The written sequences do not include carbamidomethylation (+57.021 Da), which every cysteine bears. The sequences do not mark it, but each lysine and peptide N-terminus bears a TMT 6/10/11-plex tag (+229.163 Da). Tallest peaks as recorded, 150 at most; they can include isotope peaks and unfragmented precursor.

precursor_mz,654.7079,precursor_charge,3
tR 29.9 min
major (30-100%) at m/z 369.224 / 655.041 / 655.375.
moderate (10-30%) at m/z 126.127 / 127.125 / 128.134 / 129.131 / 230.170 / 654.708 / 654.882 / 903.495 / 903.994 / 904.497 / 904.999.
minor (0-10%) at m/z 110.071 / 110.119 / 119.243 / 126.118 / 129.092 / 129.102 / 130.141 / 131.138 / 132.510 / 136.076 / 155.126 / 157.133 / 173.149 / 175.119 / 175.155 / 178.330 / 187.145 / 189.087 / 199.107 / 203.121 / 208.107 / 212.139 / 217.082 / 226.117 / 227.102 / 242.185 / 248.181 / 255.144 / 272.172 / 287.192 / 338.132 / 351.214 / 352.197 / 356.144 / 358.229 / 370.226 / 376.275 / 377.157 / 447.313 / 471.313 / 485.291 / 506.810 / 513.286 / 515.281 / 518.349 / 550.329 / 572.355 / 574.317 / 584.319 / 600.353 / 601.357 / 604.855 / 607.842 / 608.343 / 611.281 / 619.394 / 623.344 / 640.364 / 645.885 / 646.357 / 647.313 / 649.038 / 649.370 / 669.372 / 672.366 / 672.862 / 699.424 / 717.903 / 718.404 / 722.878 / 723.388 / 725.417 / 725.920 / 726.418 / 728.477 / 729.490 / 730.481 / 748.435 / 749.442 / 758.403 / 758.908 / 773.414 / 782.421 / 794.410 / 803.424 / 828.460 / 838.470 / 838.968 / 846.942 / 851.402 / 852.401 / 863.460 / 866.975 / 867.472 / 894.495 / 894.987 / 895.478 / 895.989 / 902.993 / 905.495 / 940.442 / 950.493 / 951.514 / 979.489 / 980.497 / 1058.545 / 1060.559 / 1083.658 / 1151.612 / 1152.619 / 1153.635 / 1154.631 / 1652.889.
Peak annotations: 376.275 -> y1; 447.313 -> y2; 518.349 -> y3; 619.394 -> y4; 748.435 -> y5; 863.460 -> y6; 950.493 -> y7; 725.417 -> y10(2+); 838.470 -> y12(2+); 287.192 -> b1; 513.286 -> b3; 584.319 -> b4; 506.810 -> b6(2+); 550.329 -> b7(2+); 607.842 -> b8(2+); 672.366 -> b9(2+); 722.878 -> b10(2+); 758.403 -> b11(2+); 485.291 -> a3; 649.038 -> parent-NH3(3+); 654.708 -> parent(3+); 230.170 -> cleaved tag; 126.118 -> reporter; 126.127 -> reporter; 127.125 -> reporter; 128.134 -> reporter; 129.131 -> reporter; 130.141 -> reporter; 131.138 -> reporter; 608.343 -> b8(2+)+i; 649.370 -> parent-NH3(3+)+i; 672.862 -> b9(2+)+i; 725.920 -> y10(2+)+i; 726.418 -> y10(2+)+2i; 749.442 -> y5+i; 758.908 -> b11(2+)+i; 838.968 -> y12(2+)+i
Rank 1: GPEAAKSDETAAK - good, 90%
Modifications: only the fixed ones; Theoretical neutral mass: 1961.1038 Da; Mass error: -1.0 ppm; Share of listed intensity explained: 30%; Backbone bonds with an ion: 10 of 12; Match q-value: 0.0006; Precursor neutral mass: 1961.102 Da; Residues the ladder does not order: P2-E3, A5-K6

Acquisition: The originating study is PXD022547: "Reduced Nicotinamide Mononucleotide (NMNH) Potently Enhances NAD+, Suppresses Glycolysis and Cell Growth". Species of origin: Homo sapiens. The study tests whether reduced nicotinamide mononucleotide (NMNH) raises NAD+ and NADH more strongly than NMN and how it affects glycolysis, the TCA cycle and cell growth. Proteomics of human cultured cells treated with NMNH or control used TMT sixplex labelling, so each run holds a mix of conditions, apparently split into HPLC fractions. Experimental condition: material: cultured cells. Digested with trypsin. For these measurements the instrument was Orbitrap Fusion Lumos and fragmentation was done by HCD.